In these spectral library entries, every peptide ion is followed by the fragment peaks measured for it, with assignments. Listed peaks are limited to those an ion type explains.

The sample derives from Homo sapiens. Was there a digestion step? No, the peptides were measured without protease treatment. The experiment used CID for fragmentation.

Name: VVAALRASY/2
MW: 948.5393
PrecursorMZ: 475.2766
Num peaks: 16
171.1491 150 a2
182.0818 72 y1
199.1443 186 b2
270.1810 99 b3
341.2197 60 b4
376.2090 63 y7++
384.7404 51 b8++
454.3038 61 b5
466.2714 72 precursor-H2O++
496.2523 113 y4
609.3365 220 y5
610.4003 46 b6
680.3730 181 y6
751.4102 999 y7
768.4732 204 b8
850.4803 42 y8
Confidence: almost certain, 99%

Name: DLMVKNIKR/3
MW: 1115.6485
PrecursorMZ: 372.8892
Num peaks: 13
175.1176 36 y1
201.1234 346 a2
229.1175 78 b2
296.8519 32 y7+++
329.7208 92 y5++
334.5480 207 y8+++
360.1580 21 b3
366.8877 111 precursor-H2O+++
367.2179 156 precursor-NH3+++
379.2560 70 y6++
444.7761 999 y7++
530.3373 77 y4
658.4274 13 y5
Confidence: almost certain, 98%

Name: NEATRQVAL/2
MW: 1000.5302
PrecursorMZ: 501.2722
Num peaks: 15
203.1377 121 y2
226.0804 49 b2-H2O
244.0935 151 b2
400.2060 209 b7++
426.7188 176 b8-H2O++
427.2118 402 b8-NH3++
435.7246 999 b8++
492.2707 375 precursor-H2O++
492.7604 102 precursor-NH3++
586.3675 63 y5
687.4160 125 y6
700.3278 55 b6
758.4516 245 y7
799.4050 404 b7
870.4466 116 b8
Confidence: highly likely, 85%
Lower-ranked matches: QDAARKEAL, less likely, 10%

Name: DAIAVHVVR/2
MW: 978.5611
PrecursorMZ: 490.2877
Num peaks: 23
159.0767 55 a2
175.1189 57 y1
187.0708 128 b2
255.6608 125 y4++
272.1602 42 a3
274.1869 127 y2
300.1548 356 b3
305.1941 121 y5++
340.7137 424 y6++
371.1924 371 b4
373.2556 187 y3
397.2557 793 y7++
432.7730 275 y8++
442.2668 42 a5
470.2589 144 b5
481.2844 165 precursor-H2O++
510.3144 922 y4
607.3203 92 b6
609.3834 619 y5
680.4199 999 y6
706.3892 85 b7
793.5049 113 y7
805.4526 50 b8
Confidence: almost certain, 99%

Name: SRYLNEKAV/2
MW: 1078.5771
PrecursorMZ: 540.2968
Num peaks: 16
189.1198 19 y2
244.1374 24 b2
317.2190 49 y3
329.1819 19 internal EKA
407.2018 26 b3
437.2316 44 b7-H2O++
437.7245 69 b7-NH3++
443.2278 26 internal NEKA
446.2374 75 b7++
472.7510 626 b8-H2O++
481.7563 999 b8++
520.2906 131 b4
531.7863 188 precursor-NH3++
634.3326 122 b5
763.3721 348 b6
891.4659 193 b7
Confidence: almost certain, 99%